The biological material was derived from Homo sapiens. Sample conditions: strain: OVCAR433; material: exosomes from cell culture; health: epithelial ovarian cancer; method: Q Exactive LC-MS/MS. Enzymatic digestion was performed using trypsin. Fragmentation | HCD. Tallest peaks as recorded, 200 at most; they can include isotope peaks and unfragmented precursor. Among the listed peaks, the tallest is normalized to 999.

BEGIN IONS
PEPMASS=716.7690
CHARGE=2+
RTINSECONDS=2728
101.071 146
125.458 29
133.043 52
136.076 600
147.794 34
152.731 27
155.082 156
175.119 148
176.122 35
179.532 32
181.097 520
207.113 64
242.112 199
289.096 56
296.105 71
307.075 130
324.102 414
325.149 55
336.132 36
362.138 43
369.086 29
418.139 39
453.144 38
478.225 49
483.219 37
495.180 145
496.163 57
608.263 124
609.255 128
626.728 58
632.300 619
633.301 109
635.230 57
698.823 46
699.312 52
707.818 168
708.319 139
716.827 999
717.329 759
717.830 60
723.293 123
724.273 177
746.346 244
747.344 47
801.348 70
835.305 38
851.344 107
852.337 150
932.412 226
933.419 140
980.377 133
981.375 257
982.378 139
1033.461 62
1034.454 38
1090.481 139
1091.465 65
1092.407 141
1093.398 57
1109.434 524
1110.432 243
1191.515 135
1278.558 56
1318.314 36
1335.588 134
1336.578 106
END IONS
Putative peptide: YC[+57.0215]QEQ[+0.9840]DLC[+57.0215]C[+57.0215]R
Conf.: strong, 95%
Competing matches: YC[+57.0215]Q[+0.9840]EQDLC[+57.0215]C[+57.0215]R (very weak, 5%)
Positional isomers that this scan does not fully resolve.
Modifications: carbamidomethylation on C2, deamidation on Q5, carbamidomethylation on C8 and carbamidomethylation on C9 | Molecular formula: C55H85N17O22S3 | Precursor error: +1.2 ppm | Explained intensity: 35% | Cleavages seen: 8 of 9 | Source protein: Tubulointerstitial nephritis antigen-like (TINAGL1, Q9GZM7) | Protein positions: 47-56 | Taxon: Homo sapiens | Measured neutral mass: 1431.523 Da | Order taken from the database: none
Ion assignments (top candidate): 136.08 immonium Y, 1109.43 y8+, 324.10 b2+, 981.38 y7+, 1110.43 y8+ isotope, 852.34 y6+, 175.12 y1+, 101.07 immonium Q, 495.18 y3+, 1092.41 y8-NH3+, 982.38 y7+ isotope, 608.26 y4+, 723.29 y5+, 296.11 a2+, 626.73 y9-NH3++, 635.23 y9++, 133.04 immonium C(cam), 418.14 int(C[+57.0215]QE), 835.31 y6-NH3+, 176.12 y1+ isotope